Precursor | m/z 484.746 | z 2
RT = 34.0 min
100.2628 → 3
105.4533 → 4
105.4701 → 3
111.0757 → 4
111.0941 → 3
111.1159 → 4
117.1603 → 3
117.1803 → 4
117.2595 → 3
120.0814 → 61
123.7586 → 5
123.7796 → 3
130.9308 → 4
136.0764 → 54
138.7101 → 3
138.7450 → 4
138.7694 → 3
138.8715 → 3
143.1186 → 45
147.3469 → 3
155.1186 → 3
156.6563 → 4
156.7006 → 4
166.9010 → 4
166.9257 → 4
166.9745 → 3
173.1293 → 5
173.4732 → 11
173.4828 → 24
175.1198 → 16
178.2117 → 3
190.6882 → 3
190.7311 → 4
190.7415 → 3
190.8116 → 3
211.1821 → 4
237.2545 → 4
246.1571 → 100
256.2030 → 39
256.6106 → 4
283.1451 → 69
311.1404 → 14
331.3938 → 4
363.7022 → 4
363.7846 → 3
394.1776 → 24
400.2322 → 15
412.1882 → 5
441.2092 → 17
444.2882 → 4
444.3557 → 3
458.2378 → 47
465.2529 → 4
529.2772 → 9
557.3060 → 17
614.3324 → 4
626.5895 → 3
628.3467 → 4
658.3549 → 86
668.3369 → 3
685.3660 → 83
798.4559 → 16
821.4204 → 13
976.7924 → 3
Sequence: FYTVPDAR - 99%
PTMs: none
Matched intensity: 57%
Cleavages seen: 6 of 7
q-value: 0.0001
Protein: Cation/acetate symporter ActP (DVU_0446, Q72EX2)
Protein positions: 263-270
Precursor neutral mass: 967.477 Da
Stretches of unproven order: P5-D6
Matched peaks: y2 246.16, y6 658.35, a2 283.15, imm. F 120.08, imm. Y 136.08, y4 458.24, b3-H2O 394.18, y5 557.31, y4-NH3 441.21, y1 175.12, b2 311.14, y7 821.42, b3 412.19

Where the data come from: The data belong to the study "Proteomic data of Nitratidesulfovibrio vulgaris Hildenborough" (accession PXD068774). Sample: Nitratidesulfovibrio vulgaris str. Hildenborough. Sample conditions: strain: Hildenborough DSM 644; material: whole cell pellet; treatment: no sulfamethoxazole; dose: 0 µM; medium: hydrogen, acetate, sulfate; time: day 31, late stationary phase; extract: tryptic digest of crude extract. Protease for the digest: trypsin. Recorded with HCD fragmentation (instrument: Orbitrap Fusion).